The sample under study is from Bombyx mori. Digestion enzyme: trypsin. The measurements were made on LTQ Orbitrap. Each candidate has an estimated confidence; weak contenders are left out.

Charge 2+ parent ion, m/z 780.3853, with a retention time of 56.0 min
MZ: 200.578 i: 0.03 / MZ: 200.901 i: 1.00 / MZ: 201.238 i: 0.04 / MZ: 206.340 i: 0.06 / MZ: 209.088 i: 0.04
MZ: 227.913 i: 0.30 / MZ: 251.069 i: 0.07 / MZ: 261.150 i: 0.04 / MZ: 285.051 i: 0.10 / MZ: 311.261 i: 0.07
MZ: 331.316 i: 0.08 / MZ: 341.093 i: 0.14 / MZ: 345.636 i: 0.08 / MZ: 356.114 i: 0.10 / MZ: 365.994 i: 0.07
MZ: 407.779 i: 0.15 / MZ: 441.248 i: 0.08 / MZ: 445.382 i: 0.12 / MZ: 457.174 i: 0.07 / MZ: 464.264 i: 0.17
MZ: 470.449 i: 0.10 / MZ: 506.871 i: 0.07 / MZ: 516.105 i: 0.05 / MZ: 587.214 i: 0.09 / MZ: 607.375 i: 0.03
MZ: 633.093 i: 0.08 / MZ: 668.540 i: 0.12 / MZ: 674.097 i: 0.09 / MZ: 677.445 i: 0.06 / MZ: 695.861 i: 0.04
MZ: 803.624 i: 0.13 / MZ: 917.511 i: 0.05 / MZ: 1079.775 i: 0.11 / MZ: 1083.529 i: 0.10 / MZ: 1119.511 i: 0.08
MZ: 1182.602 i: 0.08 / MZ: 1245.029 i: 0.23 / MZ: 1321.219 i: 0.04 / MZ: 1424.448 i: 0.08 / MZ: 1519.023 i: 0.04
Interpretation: N(+0.98)YVVEDGDIIFFK (prob. 35%)
Measured neutral mass: 1558.756 Da
What each peak is: y3 = 441.248 | y9 = 1083.529 | b10 = 1119.511 | y10 = 1182.602